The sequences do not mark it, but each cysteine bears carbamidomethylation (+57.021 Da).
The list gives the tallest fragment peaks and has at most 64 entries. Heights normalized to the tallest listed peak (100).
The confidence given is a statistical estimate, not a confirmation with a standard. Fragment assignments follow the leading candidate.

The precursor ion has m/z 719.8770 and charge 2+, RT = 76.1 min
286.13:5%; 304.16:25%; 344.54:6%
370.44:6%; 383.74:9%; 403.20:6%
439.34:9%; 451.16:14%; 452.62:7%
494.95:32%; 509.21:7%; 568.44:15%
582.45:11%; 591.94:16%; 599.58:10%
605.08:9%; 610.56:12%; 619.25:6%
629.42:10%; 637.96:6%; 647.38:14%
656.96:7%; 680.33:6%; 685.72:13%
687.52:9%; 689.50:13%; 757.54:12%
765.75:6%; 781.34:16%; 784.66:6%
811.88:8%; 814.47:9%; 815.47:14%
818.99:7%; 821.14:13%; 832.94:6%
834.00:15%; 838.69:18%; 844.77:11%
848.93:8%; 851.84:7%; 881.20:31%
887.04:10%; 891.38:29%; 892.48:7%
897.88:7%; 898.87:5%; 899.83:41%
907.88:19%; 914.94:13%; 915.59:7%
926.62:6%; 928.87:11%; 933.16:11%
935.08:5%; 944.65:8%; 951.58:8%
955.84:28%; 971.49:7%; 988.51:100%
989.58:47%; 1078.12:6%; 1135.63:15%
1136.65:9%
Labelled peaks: 439.34 (y3), 891.38 (y8), 988.51 (y9), 494.95 (y9^2+), 1135.63 (y10), 568.44 (y10^2+), 304.16 (b2), 451.16 (b3), 605.08 (b5), 582.45 (b10^2+), 971.49 (y9-17), 286.13 (b2-18), 892.48 (y8 isotope), 989.58 (y9 isotope), 1136.65 (y10 isotope)
Interpretation: (fo)-FQFPGKPGIYTR
Confidence: likely
Precursor neutral mass: 1437.739 Da

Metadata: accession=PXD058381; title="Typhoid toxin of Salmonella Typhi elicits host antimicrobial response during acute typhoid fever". Sample from Homo sapiens. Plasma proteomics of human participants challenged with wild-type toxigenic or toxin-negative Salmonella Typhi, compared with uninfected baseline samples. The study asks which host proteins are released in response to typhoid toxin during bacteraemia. Digestion enzyme: trypsin. The peptide ions were fragmented by CID; the mass spectrometer was LTQ Orbitrap Elite. Fragment masses are of low resolution, good to about 0.5 m/z.